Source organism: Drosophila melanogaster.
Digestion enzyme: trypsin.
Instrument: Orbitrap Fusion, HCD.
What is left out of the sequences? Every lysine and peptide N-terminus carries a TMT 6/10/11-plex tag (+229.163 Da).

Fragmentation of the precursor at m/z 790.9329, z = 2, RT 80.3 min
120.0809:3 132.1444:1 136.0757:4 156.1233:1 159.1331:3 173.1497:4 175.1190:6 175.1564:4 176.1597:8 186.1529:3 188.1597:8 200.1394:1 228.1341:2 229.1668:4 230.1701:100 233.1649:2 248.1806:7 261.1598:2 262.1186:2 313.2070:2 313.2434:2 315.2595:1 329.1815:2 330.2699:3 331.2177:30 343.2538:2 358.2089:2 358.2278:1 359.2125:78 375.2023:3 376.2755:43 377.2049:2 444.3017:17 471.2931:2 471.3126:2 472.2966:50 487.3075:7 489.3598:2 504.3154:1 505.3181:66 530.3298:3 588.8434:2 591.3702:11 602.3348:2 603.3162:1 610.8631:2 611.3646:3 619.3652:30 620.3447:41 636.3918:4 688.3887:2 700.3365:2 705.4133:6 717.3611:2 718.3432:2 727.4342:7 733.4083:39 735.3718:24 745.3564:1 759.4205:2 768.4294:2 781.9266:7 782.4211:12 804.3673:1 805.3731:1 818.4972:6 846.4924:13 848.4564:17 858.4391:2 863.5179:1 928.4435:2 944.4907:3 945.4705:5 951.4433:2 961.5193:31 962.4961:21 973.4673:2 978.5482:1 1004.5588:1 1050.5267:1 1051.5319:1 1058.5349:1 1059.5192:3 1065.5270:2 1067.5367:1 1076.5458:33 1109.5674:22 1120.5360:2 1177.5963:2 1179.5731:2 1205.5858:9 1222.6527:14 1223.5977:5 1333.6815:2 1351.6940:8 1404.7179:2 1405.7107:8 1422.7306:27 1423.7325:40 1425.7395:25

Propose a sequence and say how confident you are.
ELFNLDDEK (almost certain)

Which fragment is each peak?
  120.0809 immonium F
  200.1394 int NL-CO
  228.1341 int NL
  230.1701 intact tag
  233.1649 int LF-CO
  261.1598 int LF
  262.1186 int FN
  331.2177 a1
  359.2125 b1
  375.2023 int LFN
  376.2755 y1
  444.3017 a2
  472.2966 b2
  487.3075 y2-H2O
  505.3181 y2
  591.3702 a3
  602.3348 y3-H2O
  603.3162 y3-NH3
  619.3652 b3
  620.3447 y3
  705.4133 a4
  717.3611 y4-H2O
  718.3432 y4-NH3
  733.4083 b4
  735.3718 y4
  781.9266 p-H2O++
  782.4211 p-NH3++
  818.4972 a5
  846.4924 b5
  848.4564 y5
  944.4907 b6-NH3
  945.4705 y6-NH3
  961.5193 b6
  962.4961 y6
  1058.5349 b7-H2O
  1059.5192 b7-NH3
  1076.5458 b7
  1109.5674 y7
  1177.5963 a8
  1205.5858 b8
  1222.6527 y8

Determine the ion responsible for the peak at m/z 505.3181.
The peak at m/z 505.3181 belongs to y2, i.e. the last 2 residues (EK), charge 1+.